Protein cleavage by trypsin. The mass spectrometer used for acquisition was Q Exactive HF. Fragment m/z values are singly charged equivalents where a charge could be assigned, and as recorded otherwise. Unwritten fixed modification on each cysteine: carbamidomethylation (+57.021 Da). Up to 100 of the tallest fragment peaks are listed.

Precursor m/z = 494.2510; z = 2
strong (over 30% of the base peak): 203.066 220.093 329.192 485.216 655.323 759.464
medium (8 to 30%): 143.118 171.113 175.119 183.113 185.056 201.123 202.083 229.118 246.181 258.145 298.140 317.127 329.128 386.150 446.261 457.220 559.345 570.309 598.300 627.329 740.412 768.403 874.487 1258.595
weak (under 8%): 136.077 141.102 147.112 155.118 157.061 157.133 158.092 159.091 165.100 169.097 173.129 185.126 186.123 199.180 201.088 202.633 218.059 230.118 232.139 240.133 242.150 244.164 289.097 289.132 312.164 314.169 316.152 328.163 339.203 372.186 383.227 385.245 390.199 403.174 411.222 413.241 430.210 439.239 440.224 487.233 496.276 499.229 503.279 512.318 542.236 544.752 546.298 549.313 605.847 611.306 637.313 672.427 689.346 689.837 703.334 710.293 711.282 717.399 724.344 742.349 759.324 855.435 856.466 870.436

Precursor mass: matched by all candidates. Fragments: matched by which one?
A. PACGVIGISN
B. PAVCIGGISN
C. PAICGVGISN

A fits best. Compare the matched b and y ions: 11 for A, 7 for B and 9 for C.

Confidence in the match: 0.99
Marked peaks: 220.093 (y2) | 390.199 (y4) | 503.279 (y5) | 169.097 (b2) | 329.128 (b3) | 386.150 (b4) | 485.216 (b5) | 598.300 (b6) | 655.323 (b7) | 768.403 (b8) | 855.435 (b9) | 202.083 (y2-H2O) | 203.066 (y2-NH3) | 316.152 (y3-NH3) | 372.186 (y4-H2O) | 637.313 (b7-H2O) | 141.102 (a2) | 457.220 (a5) | 570.309 (a6) | 627.329 (a7) | 740.412 (a8) | 143.118 (internal IG-CO) | 171.113 (internal IG) | 173.129 (internal IS-CO) | 183.113 (internal IS-H2O) | 201.123 (internal IS) | 218.059 (internal CG) | 240.133 (internal GIS-H2O) | 258.145 (internal GIS) | 289.097 (internal ACG) | 317.127 (internal CGV) | 430.210 (internal CGVI)